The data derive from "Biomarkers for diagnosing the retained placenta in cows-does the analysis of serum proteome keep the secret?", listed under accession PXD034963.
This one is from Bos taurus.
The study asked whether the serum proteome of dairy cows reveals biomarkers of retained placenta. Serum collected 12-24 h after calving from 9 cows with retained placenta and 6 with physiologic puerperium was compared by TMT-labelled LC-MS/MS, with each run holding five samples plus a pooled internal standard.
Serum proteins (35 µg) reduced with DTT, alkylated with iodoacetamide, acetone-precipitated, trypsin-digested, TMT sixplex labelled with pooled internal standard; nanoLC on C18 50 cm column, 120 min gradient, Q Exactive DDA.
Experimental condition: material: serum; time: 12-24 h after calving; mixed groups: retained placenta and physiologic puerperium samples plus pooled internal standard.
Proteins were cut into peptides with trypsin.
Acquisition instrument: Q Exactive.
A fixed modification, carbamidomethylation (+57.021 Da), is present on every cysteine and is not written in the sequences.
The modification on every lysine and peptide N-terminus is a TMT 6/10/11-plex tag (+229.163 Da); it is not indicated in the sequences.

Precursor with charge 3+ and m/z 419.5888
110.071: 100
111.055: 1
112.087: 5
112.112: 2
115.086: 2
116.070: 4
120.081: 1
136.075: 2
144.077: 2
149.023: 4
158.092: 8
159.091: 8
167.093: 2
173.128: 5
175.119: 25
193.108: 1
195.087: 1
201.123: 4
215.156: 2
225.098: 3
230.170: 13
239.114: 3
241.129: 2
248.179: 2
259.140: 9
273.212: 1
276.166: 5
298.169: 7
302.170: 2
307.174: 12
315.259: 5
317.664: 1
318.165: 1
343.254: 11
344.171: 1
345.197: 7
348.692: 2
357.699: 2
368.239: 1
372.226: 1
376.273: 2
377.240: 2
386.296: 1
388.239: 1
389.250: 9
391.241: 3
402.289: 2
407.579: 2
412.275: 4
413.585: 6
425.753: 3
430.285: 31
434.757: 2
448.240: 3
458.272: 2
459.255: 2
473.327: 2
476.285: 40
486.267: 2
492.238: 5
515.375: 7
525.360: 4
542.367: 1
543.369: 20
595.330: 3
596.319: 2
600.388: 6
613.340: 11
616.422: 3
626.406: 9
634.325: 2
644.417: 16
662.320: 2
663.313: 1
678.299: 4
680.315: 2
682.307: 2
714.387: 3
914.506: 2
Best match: ISLTHSLTR, 99%
Elemental formula: C52[13C]4H98N15[15N]O16 | Theoretical neutral mass: 1255.7451 Da | Intensity explained: 82% | Cleavages seen: 8 of 8 | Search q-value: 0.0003 | Species: Bos taurus | Measured neutral mass: 1255.745 Da | Residues the ladder does not order: none
What each peak is: 110.071 [H immonium] | 112.087 [R-NH3 immonium] | 158.092 [y1-NH3] | 173.128 [int(SL-CO)] | 175.119 [y1] | 201.123 [int(SL)] | 225.098 [int(HS)] | 230.170 [intact tag] | 239.114 [int(TH)] | 259.140 [y2-NH3] | 276.166 [y2] | 298.169 [y5-H2O++] | 302.170 [int(SLT)] | 307.174 [y5++] | 315.259 [a1] | 343.254 [b1] | 348.692 [y6-H2O++] | 357.699 [y6++] | 372.226 [y3-NH3] | 389.250 [y3] | 391.241 [b5++] | 402.289 [a2] | 412.275 [b2-H2O] | 413.585 [precursor-H2O+++] | 425.753 [b6-H2O++] | 430.285 [b2] | 434.757 [b6++] | 458.272 [y4-H2O] | 459.255 [y4-NH3] | 476.285 [y4] | 515.375 [a3] | 525.360 [b3-H2O] | 543.369 [b3] | 595.330 [y5-H2O] | 596.319 [y5-NH3] | 613.340 [y5] | 616.422 [a4] | 626.406 [b4-H2O] | 644.417 [b4] | 714.387 [y6] | 914.506 [y8]